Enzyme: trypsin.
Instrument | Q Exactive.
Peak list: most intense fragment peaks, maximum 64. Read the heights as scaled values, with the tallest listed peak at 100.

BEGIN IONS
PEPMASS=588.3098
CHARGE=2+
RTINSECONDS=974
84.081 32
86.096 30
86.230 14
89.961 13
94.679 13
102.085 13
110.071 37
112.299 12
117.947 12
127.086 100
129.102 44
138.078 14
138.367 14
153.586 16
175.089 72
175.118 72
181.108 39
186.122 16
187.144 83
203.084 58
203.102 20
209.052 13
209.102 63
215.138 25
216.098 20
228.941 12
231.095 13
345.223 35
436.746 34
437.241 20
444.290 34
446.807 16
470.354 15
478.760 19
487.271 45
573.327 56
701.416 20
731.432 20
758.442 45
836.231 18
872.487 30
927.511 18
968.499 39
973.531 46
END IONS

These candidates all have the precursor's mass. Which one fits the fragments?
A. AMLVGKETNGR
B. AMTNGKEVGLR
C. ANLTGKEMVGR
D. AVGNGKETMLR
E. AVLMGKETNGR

Option B, AMTNGKEVGLR.

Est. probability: 99%
Assignments: 84.081: Imm-K-NH3, 86.096: Imm-L/I, 175.089: a2, 175.118: y1, 186.122: int. GK, 203.084: b2, 216.098: int. TN, 345.223: y3, 436.746: y8++, 444.290: y4, 478.760: y9-NH3++, 487.271: y9++, 573.327: y5, 701.416: y6, 758.442: y7, 872.487: y8, 973.531: y9